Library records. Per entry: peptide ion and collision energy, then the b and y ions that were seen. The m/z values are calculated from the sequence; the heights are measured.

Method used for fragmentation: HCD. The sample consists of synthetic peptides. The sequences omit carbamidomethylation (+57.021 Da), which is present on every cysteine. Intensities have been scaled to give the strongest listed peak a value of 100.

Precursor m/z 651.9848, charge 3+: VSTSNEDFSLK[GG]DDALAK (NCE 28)
147.113 : 28 = y1; 187.108 : 44 = b2; 218.150 : 35 = y2; 331.234 : 8 = y3; 402.271 : 12 = y4; 437.735 : 18 = y7²⁺;
494.277 : 14 = y8²⁺; 517.298 : 20 = y5; 537.793 : 12 = y9²⁺; 611.327 : 23 = y10²⁺; 632.325 : 61 = y6; 668.841 : 14 = y11²⁺;
790.384 : 39 = y13²⁺; 833.900 : 52 = y14²⁺; 874.463 : 51 = y7; 884.423 : 100 = y15²⁺; 927.939 : 75 = y16²⁺; 987.547 : 22 = y8;
1074.579 : 37 = y9; 1221.647 : 23 = y10; 1336.674 : 30 = y11

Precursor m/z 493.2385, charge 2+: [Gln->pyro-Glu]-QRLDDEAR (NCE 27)
175.119 : 22 = y1; 246.156 : 100 = y2; 268.140 : 20 = b2; 359.672 : 4 = y6²⁺; 375.199 : 58 = y3; 381.224 : 2 = b3;
490.226 : 36 = y4; 496.251 : 32 = b4; 605.253 : 15 = y5; 611.278 : 71 = b5; 718.337 : 21 = y6; 740.321 : 76 = b6;
811.358 : 15 = b7

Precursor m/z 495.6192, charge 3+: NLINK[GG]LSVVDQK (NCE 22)
147.113 : 3 = y1; 228.134 : 34 = b2; 245.137 : 2 = y4²⁺; 275.171 : 13 = y2; 294.671 : 5 = y5²⁺; 338.187 : 6 = y6²⁺;
341.218 : 13 = b3; 349.203 : 3 = b5²⁺; 390.198 : 14 = y3; 394.729 : 3 = y7²⁺; 405.745 : 6 = b6²⁺; 449.261 : 3 = b7²⁺;
455.261 : 3 = b4; 489.267 : 41 = y4; 498.795 : 4 = b8²⁺; 515.798 : 8 = y8²⁺; 572.820 : 24 = y9²⁺; 588.335 : 28 = y5;
629.362 : 100 = y10²⁺; 675.367 : 75 = y6; 685.904 : 8 = y11²⁺; 697.399 : 9 = b5; 788.451 : 9 = y7; 810.483 : 5 = b6;
897.515 : 4 = b7; 1030.589 : 3 = y8

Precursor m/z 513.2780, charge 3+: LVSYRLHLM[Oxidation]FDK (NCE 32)
147.113 : 15 = y1; 213.160 : 15 = b2; 262.140 : 10 = y2; 409.208 : 11 = y3; 435.253 : 3 = b7²⁺; 460.239 : 1 = y7²⁺;
538.289 : 2 = y8²⁺; 556.244 : 7 = y4; 565.313 : 3 = b9²⁺; 619.356 : 3 = b5; 619.821 : 6 = y9²⁺; 663.337 : 100 = y10²⁺;
669.328 : 6 = y5; 696.361 : 3 = b11²⁺; 712.871 : 33 = y11²⁺; 732.440 : 1 = b6; 806.387 : 3 = y6; 869.499 : 6 = b7;
919.471 : 2 = y7

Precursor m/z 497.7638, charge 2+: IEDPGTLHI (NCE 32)
132.102 : 12 = y1; 242.150 : 5 = y4²⁺; 243.134 : 34 = b2; 269.161 : 56 = y2; 319.187 : 14 = y6²⁺; 358.161 : 13 = b3;
382.245 : 9 = y3; 483.293 : 4 = y4; 540.314 : 12 = y5; 637.367 : 100 = y6; 752.394 : 23 = y7; 881.436 : 14 = y8

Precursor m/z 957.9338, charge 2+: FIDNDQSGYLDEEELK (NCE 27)
147.113 : 18 = y1; 260.197 : 15 = y2; 261.160 : 45 = b2; 376.187 : 26 = b3; 518.282 : 26 = y4; 605.257 : 17 = b5;
647.325 : 38 = y5; 733.315 : 13 = b6; 762.352 : 55 = y6; 875.436 : 60 = y7; 1038.499 : 23 = y8; 1095.520 : 78 = y9;
1182.552 : 100 = y10; 1310.611 : 26 = y11; 1425.638 : 31 = y12; 1539.681 : 23 = y13; 1654.708 : 57 = y14

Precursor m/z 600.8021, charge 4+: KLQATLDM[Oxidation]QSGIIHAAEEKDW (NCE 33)
205.097 : 54 = y1; 242.186 : 23 = b2; 271.668 : 5 = b5²⁺; 320.124 : 66 = y2; 370.245 : 52 = b3; 385.724 : 9 = b7²⁺;
441.282 : 30 = b4; 448.219 : 32 = y3; 452.558 : 2 = y12³⁺; 459.242 : 12 = b8²⁺; 493.222 : 66 = y8²⁺; 542.330 : 54 = b5;
544.256 : 12 = y14³⁺; 549.764 : 29 = y9²⁺; 566.787 : 7 = b10²⁺; 577.262 : 32 = y4; 595.298 : 2 = b11²⁺; 606.306 : 9 = y10²⁺;
634.817 : 63 = y11²⁺; 655.414 : 36 = b6; 678.333 : 77 = y12²⁺; 706.304 : 14 = y5; 742.362 : 14 = y13²⁺; 770.441 : 100 = b7;
777.341 : 30 = y6; 815.880 : 5 = y14²⁺; 848.378 : 37 = y7; 873.394 : 7 = y15²⁺; 917.476 : 11 = b8; 985.437 : 27 = y8;
1098.521 : 7 = y9

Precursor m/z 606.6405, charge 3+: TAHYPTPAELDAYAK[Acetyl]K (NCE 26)
147.113 : 8 = y1; 276.163 : 1 = y4²⁺; 310.151 : 8 = b3; 317.218 : 12 = y2; 336.161 : 1 = b6²⁺; 384.687 : 10 = b7²⁺;
388.255 : 25 = y3; 420.206 : 19 = b8²⁺; 425.737 : 8 = y7²⁺; 473.214 : 22 = b4; 484.727 : 50 = b9²⁺; 490.258 : 1 = y8²⁺;
541.269 : 17 = b10²⁺; 551.319 : 43 = y4; 570.267 : 2 = b5; 574.303 : 23 = y10²⁺; 598.783 : 15 = b11²⁺; 622.356 : 51 = y5;
634.301 : 5 = b12²⁺; 671.315 : 37 = b6; 737.383 : 100 = y6; 839.405 : 23 = b8; 850.467 : 34 = y7; 968.447 : 55 = b9;
979.509 : 20 = y8; 1050.547 : 8 = y9; 1081.531 : 3 = b10; 1147.599 : 3 = y10; 1196.558 : 1 = b11; 1267.595 : 5 = b12

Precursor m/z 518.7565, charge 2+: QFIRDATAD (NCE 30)
134.045 : 82 = y1; 205.082 : 100 = y2; 276.134 : 15 = b2; 306.130 : 9 = y3; 330.677 : 3 = b5²⁺; 366.195 : 8 = b6²⁺;
377.167 : 3 = y4; 389.218 : 4 = b3; 416.719 : 16 = b7²⁺; 452.238 : 12 = b8²⁺; 545.319 : 5 = b4; 648.295 : 35 = y6;
660.346 : 8 = b5; 731.383 : 19 = b6; 761.379 : 68 = y7; 832.431 : 50 = b7; 903.468 : 19 = b8; 908.447 : 18 = y8

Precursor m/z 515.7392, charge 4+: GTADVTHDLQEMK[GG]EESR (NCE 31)
159.076 : 56 = b2; 175.119 : 14 = y1; 230.114 : 3 = b3; 262.151 : 37 = y2; 381.691 : 17 = y5²⁺; 391.194 : 36 = y3;
447.211 : 22 = y6²⁺; 511.732 : 8 = y7²⁺; 520.236 : 100 = y4; 539.583 : 10 = y12³⁺; 572.605 : 12 = y13³⁺; 575.761 : 14 = y8²⁺;
610.948 : 31 = y14³⁺; 629.279 : 8 = b16³⁺; 632.304 : 7 = y9²⁺; 634.627 : 52 = y15³⁺; 758.346 : 25 = y11²⁺; 762.374 : 59 = y5;
808.870 : 22 = y12²⁺; 858.404 : 14 = y13²⁺; 893.415 : 25 = y6; 915.918 : 5 = y14²⁺; 1022.457 : 21 = y7; 1378.627 : 4 = y10

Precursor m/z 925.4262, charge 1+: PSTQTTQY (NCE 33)
185.092 : 36 = b2; 286.140 : 31 = b3; 310.140 : 19 = y2; 411.187 : 11 = y3; 414.198 : 100 = b4; 512.235 : 7 = y4;
515.246 : 41 = b5; 616.294 : 19 = b6; 640.294 : 3 = y5; 744.352 : 19 = b7